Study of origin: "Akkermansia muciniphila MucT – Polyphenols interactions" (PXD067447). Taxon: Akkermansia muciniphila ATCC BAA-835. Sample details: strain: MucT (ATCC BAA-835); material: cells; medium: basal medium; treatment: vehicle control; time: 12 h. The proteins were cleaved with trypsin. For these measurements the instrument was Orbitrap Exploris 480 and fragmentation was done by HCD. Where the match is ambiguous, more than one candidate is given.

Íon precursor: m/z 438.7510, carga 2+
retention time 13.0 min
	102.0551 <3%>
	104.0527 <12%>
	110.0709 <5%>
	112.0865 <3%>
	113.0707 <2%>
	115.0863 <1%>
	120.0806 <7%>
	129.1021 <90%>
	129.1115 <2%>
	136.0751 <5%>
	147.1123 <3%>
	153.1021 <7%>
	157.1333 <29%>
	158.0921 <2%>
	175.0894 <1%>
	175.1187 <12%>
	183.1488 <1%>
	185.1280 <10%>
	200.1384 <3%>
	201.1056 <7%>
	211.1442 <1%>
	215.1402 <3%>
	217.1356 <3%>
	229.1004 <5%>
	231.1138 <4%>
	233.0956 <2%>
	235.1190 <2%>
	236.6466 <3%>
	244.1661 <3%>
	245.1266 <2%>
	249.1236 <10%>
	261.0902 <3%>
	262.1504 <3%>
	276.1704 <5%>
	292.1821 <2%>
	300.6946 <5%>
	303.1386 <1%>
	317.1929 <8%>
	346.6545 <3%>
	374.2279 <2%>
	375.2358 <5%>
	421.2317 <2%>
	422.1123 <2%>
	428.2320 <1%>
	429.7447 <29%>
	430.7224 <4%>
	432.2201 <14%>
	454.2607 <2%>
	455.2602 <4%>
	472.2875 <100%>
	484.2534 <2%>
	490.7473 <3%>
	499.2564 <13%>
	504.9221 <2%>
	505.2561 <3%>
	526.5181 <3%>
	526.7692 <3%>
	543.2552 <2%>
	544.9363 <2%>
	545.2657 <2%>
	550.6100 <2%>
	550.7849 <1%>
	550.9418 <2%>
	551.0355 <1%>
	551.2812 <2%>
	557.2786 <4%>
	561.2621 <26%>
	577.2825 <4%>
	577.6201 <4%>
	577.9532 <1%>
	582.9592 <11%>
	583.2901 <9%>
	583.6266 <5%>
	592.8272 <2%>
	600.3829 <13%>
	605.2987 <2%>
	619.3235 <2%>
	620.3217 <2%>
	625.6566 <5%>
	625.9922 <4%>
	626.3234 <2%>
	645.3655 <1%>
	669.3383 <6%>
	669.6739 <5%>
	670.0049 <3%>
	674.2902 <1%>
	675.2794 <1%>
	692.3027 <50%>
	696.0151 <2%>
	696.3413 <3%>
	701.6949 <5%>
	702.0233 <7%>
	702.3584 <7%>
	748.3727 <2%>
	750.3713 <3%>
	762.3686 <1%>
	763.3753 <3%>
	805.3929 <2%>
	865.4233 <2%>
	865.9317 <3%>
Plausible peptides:
* EFKPLSR, firm
Elemental formula: C40H65N11O11; Monoisotopic mass: 875.4865 Da; Intensity explained: 30%; Cleavages seen: 6 of 6; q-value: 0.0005; Organism: Akkermansia muciniphila; Measured neutral mass: 875.487 Da
Annotation: a1 = 102.0551 | immonium R-NH3 = 112.0865 | immonium F = 120.0806 | y1-NH3 = 158.0921 | y1 = 175.1187 | y4^2 = 236.6466 | y2-NH3 = 245.1266 | a2 = 249.1236 | y2 = 262.1504 | y5-NH3^2 = 292.1821 | y5^2 = 300.6946 | y6^2 = 374.2279 | y3 = 375.2358 | p-H2O^2 = 429.7447 | y4-NH3 = 455.2602 | y4 = 472.2875 | b4-H2O = 484.2534 | y5 = 600.3829
Probable co-eluting peptide: ALMEDAAR (2+), giving b2 = 185.1280 | y3 = 317.1929 | y4 = 432.2201 | y5 = 561.2621 | y6 = 692.3027